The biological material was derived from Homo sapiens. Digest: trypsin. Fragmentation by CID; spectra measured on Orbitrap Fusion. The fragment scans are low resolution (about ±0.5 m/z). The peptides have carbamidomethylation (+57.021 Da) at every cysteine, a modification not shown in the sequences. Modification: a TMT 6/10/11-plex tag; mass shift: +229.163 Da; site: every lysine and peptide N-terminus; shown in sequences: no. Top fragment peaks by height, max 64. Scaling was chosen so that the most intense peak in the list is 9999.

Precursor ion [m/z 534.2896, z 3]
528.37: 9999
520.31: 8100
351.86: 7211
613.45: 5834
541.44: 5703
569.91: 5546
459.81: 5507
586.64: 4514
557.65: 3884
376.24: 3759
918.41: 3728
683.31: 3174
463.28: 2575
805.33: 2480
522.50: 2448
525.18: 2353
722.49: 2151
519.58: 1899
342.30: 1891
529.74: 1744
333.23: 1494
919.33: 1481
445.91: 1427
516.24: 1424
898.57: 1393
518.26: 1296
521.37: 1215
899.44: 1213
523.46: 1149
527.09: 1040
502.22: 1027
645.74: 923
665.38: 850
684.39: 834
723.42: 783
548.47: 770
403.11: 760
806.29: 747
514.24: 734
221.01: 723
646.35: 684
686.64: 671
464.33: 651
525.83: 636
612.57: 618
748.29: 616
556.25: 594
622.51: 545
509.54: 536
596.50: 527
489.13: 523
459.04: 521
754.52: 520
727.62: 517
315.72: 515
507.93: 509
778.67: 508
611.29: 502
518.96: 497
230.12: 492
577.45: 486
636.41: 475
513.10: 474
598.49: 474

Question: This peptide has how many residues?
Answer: A total of 10 residues.

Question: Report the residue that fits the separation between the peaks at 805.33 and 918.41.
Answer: The residue mass of leucine or isoleucine (L/I) is 113.08, which matches the gap of 113.08.

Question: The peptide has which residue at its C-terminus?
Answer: K (lysine).

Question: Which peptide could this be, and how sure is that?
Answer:
* CNPFGIYGSK, confident, 99%

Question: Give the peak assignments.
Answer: 342.30 -> y4(2+); 376.24 -> y1; 459.81 -> b6(2+); 463.28 -> y2; 464.33 -> y2 13C; 502.22 -> y3-H2O; 520.31 -> y3; 521.37 -> y3 13C; 528.37 -> p-H2O(3+); 541.44 -> b7(2+); 569.91 -> b8(2+); 613.45 -> b9(2+); 665.38 -> y4-H2O; 683.31 -> y4; 684.39 -> y4 13C; 748.29 -> b4; 805.33 -> b5; 806.29 -> b5 13C; 918.41 -> b6; 919.33 -> b6 13C